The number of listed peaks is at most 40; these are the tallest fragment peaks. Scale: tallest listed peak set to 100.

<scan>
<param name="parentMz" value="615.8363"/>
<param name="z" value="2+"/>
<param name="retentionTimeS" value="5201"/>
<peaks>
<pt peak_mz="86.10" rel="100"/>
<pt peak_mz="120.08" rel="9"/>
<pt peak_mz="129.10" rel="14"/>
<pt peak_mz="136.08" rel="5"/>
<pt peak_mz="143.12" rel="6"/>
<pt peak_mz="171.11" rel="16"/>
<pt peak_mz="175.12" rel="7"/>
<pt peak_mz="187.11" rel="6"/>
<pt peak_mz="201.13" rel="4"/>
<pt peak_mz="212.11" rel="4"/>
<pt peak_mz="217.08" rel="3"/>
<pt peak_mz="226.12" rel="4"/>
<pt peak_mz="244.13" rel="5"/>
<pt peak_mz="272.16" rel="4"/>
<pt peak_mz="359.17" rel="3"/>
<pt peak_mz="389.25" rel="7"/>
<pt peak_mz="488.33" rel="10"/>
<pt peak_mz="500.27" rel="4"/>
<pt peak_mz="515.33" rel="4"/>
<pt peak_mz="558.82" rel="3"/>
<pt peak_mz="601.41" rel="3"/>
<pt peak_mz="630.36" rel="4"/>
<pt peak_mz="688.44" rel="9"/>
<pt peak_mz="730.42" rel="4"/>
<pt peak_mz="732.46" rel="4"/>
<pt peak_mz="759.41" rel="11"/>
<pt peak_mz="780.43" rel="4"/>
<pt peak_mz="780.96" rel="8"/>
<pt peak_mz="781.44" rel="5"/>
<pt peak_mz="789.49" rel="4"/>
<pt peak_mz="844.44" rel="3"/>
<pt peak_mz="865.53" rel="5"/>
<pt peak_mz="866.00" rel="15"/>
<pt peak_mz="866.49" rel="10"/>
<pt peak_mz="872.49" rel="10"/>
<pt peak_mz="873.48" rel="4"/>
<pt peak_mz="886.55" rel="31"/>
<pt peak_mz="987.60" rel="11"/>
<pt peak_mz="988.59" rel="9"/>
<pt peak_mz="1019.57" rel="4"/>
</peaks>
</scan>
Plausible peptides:
  NPFIEDILNR [99%]
Modified residues: none | Theoretical neutral mass: 1229.6404 Da | Mass error: +14.3 ppm | Bond coverage: 6 of 9 | Residues the ladder does not order: N1-P2, I7-N9
Ions assigned: {"immonium L/I": 86.10, "immonium F": 120.08, "y1": 175.12, "b2": 212.11, "b3": 359.17, "y4": 515.33, "y5": 630.36, "y6": 759.41, "y7": 872.49, "y8": 1019.57}

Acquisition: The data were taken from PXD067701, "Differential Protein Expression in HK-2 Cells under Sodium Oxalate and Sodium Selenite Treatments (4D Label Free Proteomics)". Sample from Homo sapiens. Peptides were generated by digestion with trypsin. Spectra were recorded on Q Exactive using HCD fragmentation.